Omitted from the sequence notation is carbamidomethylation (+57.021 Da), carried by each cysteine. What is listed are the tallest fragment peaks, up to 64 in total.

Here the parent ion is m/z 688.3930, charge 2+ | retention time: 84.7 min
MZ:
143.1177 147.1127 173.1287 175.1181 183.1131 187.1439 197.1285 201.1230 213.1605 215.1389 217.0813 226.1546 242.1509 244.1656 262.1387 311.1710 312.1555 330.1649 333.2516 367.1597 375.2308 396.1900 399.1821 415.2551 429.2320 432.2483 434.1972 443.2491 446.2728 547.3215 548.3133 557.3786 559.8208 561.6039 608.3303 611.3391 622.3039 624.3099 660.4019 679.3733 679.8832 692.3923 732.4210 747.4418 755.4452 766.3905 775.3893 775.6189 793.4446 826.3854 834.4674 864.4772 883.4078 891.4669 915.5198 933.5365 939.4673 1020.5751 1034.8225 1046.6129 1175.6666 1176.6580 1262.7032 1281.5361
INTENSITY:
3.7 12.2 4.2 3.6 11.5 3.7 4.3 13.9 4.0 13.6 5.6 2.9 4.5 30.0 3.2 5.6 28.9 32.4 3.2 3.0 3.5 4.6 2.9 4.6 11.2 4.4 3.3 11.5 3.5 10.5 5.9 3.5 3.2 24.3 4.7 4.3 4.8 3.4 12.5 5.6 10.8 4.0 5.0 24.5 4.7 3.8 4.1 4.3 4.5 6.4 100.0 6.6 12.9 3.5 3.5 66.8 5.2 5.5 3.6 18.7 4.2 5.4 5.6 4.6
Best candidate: ISQ(deam)IVSSITASLR (prob. 99%)
Modified residues: deamidation on Q3; Monoisotopic mass: 1374.7718 Da; Bonds covered: 11 of 12
What each peak is:
| m/z | ion |
|---|---|
| 175.1181 | y1 |
| 375.2308 | y3 |
| 446.2728 | y4 |
| 547.3215 | y5 |
| 660.4019 | y6 |
| 747.4418 | y7 |
| 834.4674 | y8 |
| 933.5365 | y9 |
| 1046.6129 | y10 |
| 1175.6666 | y11 |
| 1262.7032 | y12 |
| 201.1230 | b2 |
| 330.1649 | b3 |
| 443.2491 | b4 |
| 915.5198 | y9-H2O |
| 183.1131 | b2-H2O |
| 312.1555 | b3-H2O |
| 611.3391 | b6-H2O |
| 173.1287 | a2 |
| 415.2551 | a4 |
| 679.8832 | precursor-NH3(2+) |
| 187.1439 | int. IT-CO |
| 197.1285 | int. IT-H2O |
| 213.1605 | int. IV |
| 215.1389 | int. IT |
| 217.0813 | int. SQ(deam) |
| 429.2320 | int. SQ(deam)IV |

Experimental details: Origin (species): Homo sapiens. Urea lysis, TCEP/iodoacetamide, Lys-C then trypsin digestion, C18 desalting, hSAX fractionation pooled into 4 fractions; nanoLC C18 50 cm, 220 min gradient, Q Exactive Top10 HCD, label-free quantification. Fragmented using HCD.